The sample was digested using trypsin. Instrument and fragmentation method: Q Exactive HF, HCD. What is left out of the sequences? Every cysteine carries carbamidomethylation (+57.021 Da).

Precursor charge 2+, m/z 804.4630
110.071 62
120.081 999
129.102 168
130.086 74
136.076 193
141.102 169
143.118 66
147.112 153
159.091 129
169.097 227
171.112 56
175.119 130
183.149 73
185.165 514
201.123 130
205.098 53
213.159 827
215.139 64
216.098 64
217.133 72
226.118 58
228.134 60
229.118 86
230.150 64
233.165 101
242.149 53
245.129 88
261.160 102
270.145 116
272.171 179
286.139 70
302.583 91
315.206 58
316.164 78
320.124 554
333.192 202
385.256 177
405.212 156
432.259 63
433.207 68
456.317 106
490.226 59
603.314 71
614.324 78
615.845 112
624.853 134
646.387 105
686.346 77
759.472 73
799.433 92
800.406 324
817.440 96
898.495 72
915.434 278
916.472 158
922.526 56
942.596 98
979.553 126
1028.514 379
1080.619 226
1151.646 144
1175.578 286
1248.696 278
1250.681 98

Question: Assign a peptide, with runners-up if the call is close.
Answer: VLFPATGYLTLVWK
Confidence in the match: 99%

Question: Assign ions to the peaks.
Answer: 120.081: imm(F) | 129.102: y1-18 | 130.086: y1-17 | 136.076: imm(Y) | 141.102: PA-28 internal | 147.112: y1 | 159.091: imm(W) | 169.097: PA internal | 185.165: a2 | 213.159: b2 | 215.139: LT internal | 217.133: FP-28 internal | 233.165: LF-28 internal | 245.129: FP internal | 261.160: LF internal | 270.145: PAT internal | 316.164: y2-17 | 333.192: y2 | 432.259: y3 | 490.226: PATGY internal | 603.314: PATGYL internal | 615.845: y11-18^2 | 624.853: y11^2 | 646.387: y5 | 759.472: y6 | 922.526: y7 | 979.553: y8 | 1080.619: y9 | 1151.646: y10 | 1248.696: y11

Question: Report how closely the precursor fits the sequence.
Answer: m/z calculated: 804.4634. Resulting error: -0.5 ppm.

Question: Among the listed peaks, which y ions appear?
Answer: y1, y2, y3, y5, y6, y7, y8, y9, y10 and y11.